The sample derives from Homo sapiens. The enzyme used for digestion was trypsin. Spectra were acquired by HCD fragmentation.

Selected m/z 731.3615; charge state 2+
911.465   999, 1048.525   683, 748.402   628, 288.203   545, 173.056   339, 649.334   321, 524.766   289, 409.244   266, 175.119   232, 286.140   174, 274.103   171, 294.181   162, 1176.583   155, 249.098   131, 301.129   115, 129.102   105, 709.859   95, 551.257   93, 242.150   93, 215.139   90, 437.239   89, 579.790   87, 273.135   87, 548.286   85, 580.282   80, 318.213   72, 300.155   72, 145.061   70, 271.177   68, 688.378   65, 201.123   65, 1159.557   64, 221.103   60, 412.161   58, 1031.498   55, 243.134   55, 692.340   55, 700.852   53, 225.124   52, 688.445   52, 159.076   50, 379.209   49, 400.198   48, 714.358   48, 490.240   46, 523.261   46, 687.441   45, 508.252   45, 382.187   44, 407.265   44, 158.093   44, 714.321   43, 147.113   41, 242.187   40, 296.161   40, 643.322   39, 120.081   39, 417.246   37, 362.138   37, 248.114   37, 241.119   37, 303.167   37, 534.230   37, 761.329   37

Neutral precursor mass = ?
Using (m/z − 1.00728) × 2, the mass is 1460.708 Da.

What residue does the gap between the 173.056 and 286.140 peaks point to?
Measured gap 113.084 versus residue mass 113.084: a match to leucine or isoleucine (L/I).

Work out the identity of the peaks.
175.119: y1
288.203: y2
417.246: y3
548.286: y4
649.334: y5
748.402: y6
911.465: y7
1048.525: y8
524.766: y8++
1176.583: y9
173.056: b1
286.140: b2
551.257: b4
714.321: b5
158.093: y1-NH3
271.177: y2-NH3
1031.498: y8-NH3
1159.557: y9-NH3
579.790: y9-H2O++
580.282: y9-NH3++
534.230: b4-NH3
145.061: a1
523.261: a4
201.123: VT internal
215.139: EL-CO internal
225.124: EL-H2O internal
242.150: LQ internal
243.134: EL internal
273.135: HY-CO internal
301.129: HY internal
362.138: TME internal
379.209: LQH internal
400.198: HYV internal

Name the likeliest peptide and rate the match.
  [+43.0058]-ELQHYVTMELR (secure)

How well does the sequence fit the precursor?
Theoretical m/z 731.3614; mass error +0.2 ppm.

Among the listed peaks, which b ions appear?
b1, b2, b4 and b5.

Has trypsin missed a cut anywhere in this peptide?
No.

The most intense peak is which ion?
m/z 911.465 = y7; the last 7 residues (YVTMELR), charge 1+.